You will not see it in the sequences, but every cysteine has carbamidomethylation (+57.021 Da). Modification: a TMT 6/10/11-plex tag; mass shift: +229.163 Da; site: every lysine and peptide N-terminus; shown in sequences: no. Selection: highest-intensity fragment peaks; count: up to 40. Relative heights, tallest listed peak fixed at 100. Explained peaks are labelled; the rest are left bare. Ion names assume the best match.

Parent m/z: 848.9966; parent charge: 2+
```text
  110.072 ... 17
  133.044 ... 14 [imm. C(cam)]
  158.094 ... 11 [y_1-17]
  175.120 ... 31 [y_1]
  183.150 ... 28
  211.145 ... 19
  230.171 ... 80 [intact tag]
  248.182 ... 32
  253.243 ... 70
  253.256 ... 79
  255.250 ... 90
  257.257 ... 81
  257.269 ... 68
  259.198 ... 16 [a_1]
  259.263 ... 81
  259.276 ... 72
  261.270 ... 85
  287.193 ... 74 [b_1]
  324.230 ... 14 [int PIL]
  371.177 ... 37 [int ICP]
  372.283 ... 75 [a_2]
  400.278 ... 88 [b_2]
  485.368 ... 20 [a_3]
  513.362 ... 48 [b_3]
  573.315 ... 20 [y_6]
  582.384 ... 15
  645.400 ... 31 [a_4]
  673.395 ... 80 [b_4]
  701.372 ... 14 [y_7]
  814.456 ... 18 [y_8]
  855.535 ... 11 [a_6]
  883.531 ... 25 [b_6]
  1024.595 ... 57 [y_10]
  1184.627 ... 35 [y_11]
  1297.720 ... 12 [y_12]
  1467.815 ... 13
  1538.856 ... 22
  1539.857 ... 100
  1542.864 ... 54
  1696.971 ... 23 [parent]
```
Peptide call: GLICPILQGGLGNR (99%)
PTMs: only the fixed ones
Calculated mass: 1695.9657 Da
Intensity explained: 47%
Bond coverage: 8 of 13
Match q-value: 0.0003
Protein match: L-Fucosyltransferase (MGAL_10B064450, A0A8B6CV15)
Residues: 46-59
Organism: Mytilus galloprovincialis

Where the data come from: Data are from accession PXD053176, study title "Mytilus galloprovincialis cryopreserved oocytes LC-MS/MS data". In terms of species, the sample is from Mytilus galloprovincialis. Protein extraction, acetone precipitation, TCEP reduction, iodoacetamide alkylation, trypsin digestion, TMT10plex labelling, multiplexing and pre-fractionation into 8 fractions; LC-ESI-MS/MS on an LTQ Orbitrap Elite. The sample: material: oocytes; multiplexed conditions: seawater control, DMSO 1.5 M, ethylene glycol 1.5 M, each cryoprotectant with flash freezing or monitored slow freezing; fraction: 8. The sample was digested using trypsin. The instrument in this experiment was LTQ Orbitrap Elite.